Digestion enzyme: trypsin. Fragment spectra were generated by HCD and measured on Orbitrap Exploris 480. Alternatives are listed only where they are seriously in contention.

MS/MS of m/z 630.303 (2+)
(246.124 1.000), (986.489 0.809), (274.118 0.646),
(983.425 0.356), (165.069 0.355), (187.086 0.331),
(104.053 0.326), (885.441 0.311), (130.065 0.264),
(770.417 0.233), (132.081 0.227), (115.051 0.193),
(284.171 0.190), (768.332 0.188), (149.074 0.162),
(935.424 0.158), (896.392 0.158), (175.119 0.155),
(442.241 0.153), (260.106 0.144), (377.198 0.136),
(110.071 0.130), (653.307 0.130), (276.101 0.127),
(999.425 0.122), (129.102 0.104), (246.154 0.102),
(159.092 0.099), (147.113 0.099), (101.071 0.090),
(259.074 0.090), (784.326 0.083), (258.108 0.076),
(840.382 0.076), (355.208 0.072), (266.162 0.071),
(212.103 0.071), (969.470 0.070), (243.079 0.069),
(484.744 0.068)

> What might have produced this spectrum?
SWTDTNLSAHK
Confidence in the match: almost certain

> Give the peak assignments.
- a2, 246.124
- y9, 986.489
- b2, 274.118
- y8, 885.441
- y7, 770.417
- y2, 284.171
- y4, 442.241
- y7-17^2, 377.198
- H immonium, 110.071
- y1-18, 129.102
- W immonium, 159.092
- y1, 147.113
- y3, 355.208
- y2-18, 266.162
- y9-17, 969.470
- y9-18^2, 484.744
Probably co-isolated: M[+15.9949]QSQDFEMAR (2+, m/z 629.76): y1 175.119, y2 246.154, b2 276.101, y5 653.307, y6 768.332, y7 896.392, y8 983.425